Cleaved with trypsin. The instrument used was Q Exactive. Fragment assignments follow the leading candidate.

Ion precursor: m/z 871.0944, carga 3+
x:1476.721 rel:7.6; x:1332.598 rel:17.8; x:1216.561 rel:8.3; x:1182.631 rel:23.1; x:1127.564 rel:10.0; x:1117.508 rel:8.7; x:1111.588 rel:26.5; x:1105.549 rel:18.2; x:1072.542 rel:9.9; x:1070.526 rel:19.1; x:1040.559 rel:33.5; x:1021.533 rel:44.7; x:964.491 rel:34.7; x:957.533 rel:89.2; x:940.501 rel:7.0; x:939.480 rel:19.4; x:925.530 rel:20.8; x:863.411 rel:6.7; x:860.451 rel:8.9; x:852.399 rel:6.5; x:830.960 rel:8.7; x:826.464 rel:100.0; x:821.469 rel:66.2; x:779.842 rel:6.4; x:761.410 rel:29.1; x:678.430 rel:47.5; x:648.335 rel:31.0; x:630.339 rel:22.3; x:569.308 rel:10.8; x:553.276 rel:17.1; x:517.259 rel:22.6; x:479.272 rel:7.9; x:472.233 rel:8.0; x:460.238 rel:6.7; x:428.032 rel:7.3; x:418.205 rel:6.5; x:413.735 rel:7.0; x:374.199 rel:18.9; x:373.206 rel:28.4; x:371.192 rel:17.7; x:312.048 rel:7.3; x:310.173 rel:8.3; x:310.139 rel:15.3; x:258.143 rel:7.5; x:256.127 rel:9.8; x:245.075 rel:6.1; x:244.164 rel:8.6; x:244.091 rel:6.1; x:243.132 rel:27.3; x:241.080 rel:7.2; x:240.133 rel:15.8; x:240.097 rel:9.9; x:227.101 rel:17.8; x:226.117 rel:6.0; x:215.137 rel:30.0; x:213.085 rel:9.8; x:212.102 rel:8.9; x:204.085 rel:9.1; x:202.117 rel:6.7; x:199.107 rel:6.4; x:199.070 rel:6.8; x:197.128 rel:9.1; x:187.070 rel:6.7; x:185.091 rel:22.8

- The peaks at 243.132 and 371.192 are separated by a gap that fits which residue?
  The match is glutamine (Q): gap 128.060, residue mass 128.059.

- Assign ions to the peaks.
  373.206 y3; 460.238 y4; 517.259 y5; 630.339 y6; 826.464 y8; 413.735 y8^2; 925.530 y9; 1040.559 y10; 1111.588 y11; 1182.631 y12; 1070.526 y20^2; 243.132 b2; 371.192 b3; 472.233 b4; 939.480 b8; 258.143 y2-H2O; 779.842 y15-NH3^2; 1021.533 y20-H3PO4^2; 1105.549 b10-H3PO4; 553.276 b10-H3PO4^2; 215.137 a2; 185.091 internal SP; 187.070 internal AD; 197.128 internal PV; 199.107 internal TP; 213.085 internal DP; 227.101 internal PE

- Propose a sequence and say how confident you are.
  #1 LEQTPVRDPS(ph)PEAADVPVLGSPEK	0.99

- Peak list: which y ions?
  y3, y4, y5, y6, y8, y9, y10, y11, y12 and y20.

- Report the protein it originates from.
  Protein CASC3 (CASC3, A0A1D5QGZ6, Macaca mulatta), residues 356 to 379.

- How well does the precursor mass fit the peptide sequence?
  Calculated m/z: 871.0932; error: +1.4 ppm.

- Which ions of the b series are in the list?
  b2, b3, b4 and b8.